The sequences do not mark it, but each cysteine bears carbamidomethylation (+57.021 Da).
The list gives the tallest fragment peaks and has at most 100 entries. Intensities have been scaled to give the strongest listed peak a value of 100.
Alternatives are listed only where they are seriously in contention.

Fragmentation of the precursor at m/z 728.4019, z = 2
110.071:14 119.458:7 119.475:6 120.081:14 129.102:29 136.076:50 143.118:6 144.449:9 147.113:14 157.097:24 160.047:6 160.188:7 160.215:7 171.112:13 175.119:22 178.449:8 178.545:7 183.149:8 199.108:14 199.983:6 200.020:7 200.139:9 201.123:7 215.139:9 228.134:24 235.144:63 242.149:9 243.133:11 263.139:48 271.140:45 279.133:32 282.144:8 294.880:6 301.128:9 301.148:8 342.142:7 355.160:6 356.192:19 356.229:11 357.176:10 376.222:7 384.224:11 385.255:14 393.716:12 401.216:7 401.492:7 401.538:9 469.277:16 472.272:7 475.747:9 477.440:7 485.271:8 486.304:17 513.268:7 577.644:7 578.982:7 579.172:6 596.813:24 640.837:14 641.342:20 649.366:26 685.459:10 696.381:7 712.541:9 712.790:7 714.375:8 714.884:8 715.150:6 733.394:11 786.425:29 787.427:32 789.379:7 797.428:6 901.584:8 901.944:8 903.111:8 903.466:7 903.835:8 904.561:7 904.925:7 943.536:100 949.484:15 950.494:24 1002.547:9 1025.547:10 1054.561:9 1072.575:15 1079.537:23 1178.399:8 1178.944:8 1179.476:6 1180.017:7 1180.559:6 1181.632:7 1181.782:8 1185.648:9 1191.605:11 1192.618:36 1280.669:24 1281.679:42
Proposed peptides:
  GVNLEPIGK[GG]WTK (high, 99%)
Modified residues: a diglycine remnant of ubiquitin on K9
Formula: C66H106N18O19
Error: +0.7 ppm
Matched intensity: 23%
From protein: Nucleolar protein 2 (A0A0F7SMA3)
Taxon: Phaffia rhodozyma
Measured neutral mass: 1454.789 Da
Order not shown by the fragments: G1-V2, P6-I7, G8-T11
Annotated peaks: y7 943.536; b3 271.140; a2 129.102; b2 157.097; y8 1072.575; y1 147.113; a4 356.229; y5 733.394; b4 384.224; b10-NH3 1191.605; internal NLE 357.176; y8-H2O 1054.561; a5 485.271; internal PIGK[GG]W 696.381; y7^2+ 472.272; b5 513.268; internal PIGK[GG]WT 797.428
Apparently also in the isolation window: YVLEYHYTPLR (2+), giving y1 175.119; b2 263.139; b3 376.222; y3 385.255; y4 486.304; y5 649.366; y6 786.425; y7 949.484

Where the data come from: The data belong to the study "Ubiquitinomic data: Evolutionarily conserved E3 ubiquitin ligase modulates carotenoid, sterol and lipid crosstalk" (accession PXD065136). The material is from Phaffia rhodozyma. The sample: strain: CBS 6938; material: cells; time: 12 h culture; extract: K-ε-GG ubiquitin remnant peptide enrichment. The digest was prepared with trypsin. Which instrument and fragmentation? Q Exactive HF-X and HCD.